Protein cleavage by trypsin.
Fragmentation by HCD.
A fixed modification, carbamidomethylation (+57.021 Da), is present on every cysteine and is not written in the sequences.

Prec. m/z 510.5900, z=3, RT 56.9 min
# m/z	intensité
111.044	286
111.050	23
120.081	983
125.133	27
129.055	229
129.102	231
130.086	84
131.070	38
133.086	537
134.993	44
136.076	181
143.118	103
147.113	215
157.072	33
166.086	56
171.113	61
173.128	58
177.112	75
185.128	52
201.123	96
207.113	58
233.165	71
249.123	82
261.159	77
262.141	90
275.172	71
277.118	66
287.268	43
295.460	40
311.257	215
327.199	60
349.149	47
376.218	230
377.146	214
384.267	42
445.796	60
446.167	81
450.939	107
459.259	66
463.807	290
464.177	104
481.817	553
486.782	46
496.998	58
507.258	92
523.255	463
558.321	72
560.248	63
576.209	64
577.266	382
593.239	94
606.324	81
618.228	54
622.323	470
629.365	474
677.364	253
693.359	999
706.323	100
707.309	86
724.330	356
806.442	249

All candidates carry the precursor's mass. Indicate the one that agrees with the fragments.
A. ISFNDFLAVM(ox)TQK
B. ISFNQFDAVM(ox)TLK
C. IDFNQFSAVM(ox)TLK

Select A (ISFNDFLAVM(ox)TQK).

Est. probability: 90%
Fragment matches:
- y1, 147.113
- y2, 275.172
- y3, 376.218
- y4, 523.255
- y5, 622.323
- y6, 693.359
- y7, 806.442
- b2, 201.123
- b5, 577.266
- b6, 724.330
- y1-H2O, 129.102
- y1-NH3, 130.086
- y4-CH4SO, 459.259
- y5-CH4SO, 558.321
- y6-CH4SO, 629.365
- b6-H2O, 706.323
- b6-NH3, 707.309
- a2, 173.128
- int. AV-CO, 143.118
- int. AV, 171.113
- int. LA, 185.128
- int. FL-CO, 233.165
- int. FL, 261.159
- int. SFN, 349.149
- int. FND, 377.146
- int. SFND, 464.177
- imm(F), 120.081